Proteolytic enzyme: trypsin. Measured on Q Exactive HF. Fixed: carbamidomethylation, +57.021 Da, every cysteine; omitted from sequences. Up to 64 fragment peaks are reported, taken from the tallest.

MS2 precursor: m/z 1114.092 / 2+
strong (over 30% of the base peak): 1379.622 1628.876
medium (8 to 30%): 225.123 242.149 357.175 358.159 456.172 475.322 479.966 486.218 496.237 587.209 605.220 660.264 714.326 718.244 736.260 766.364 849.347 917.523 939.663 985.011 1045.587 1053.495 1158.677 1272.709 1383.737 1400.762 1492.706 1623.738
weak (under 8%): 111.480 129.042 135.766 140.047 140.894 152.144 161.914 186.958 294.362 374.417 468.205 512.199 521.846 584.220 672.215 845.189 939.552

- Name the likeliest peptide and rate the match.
  LQDEIDIQNLQAELESLKK
Confidence: 0.99

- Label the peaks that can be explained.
  b2-NH3	225.123
b2	242.149
b3	357.175
internal-DEI	358.159
b4-H2O	468.205
y4	475.322
b4	486.218
b6	714.326
y8	917.523
y17-NH3^2	985.011
y9	1045.587
y10	1158.677
y11	1272.709
y12-NH3	1383.737
y12	1400.762
y14	1628.876

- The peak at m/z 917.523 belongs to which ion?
  The ion observed at m/z 917.523 is y8. It represents the last 8 residues (AELESLKK), charge 1+.

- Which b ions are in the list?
  b2, b3, b4 and b6.